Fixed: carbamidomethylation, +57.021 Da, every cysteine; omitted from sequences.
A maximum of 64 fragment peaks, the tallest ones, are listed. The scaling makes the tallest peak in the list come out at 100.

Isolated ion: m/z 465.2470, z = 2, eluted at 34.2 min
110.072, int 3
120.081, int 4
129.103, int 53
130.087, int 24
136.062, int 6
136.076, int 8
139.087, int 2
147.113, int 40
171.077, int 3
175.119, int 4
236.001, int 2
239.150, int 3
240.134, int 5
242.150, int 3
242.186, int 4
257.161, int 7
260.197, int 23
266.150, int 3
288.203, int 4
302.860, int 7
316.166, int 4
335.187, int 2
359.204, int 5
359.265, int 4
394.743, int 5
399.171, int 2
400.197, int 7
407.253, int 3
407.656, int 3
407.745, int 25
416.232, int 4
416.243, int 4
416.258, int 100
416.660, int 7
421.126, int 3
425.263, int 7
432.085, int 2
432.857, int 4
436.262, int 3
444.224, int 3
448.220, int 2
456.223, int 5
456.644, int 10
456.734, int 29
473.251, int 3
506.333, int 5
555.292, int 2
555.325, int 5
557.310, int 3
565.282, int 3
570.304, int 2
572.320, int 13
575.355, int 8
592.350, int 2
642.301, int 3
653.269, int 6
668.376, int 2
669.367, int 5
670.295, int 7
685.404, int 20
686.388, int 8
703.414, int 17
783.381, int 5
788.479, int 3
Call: KQS(ph)FVLK
Estimated confidence: 0.99
Not ruled out: none found
Theoretical neutral mass: 928.4783 Da | Mass error: +1.2 ppm | Explained intensity: 66% | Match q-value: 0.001 | Order taken from the database: K1-Q2
Interpreted peaks: parent-H3PO4 2+ at 416.258 | y1-H2O at 129.103 | y1 at 147.113 | parent-NH3 2+ at 456.734 | y1-NH3 at 130.087 | y2 at 260.197 | b6-H3PO4 at 685.404 | y6-H3PO4 at 703.414 | b5-H3PO4 at 572.320 | y5-H3PO4 at 575.355 | b2 at 257.161 | b5 at 670.295 | b5-NH3 at 653.269 | b6 at 783.381 | y4 at 506.333 | b2-NH3 at 240.134 | y2-H2O at 242.186 | imm(F) at 120.081 | y3 at 359.265 | a5 at 642.301 | b2-H2O at 239.150 | b4-H3PO4 at 473.251

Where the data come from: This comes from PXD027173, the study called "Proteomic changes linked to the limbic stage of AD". organism=Homo sapiens. Sample details: material: brain tissue, entorhinal cortex; clinical group: Alzheimer's disease (Braak stage III-IV); extract: Fe(III)-IMAC phosphopeptide enrichment. Proteins were digested with trypsin. Instrument: Q Exactive HF; fragmentation: HCD.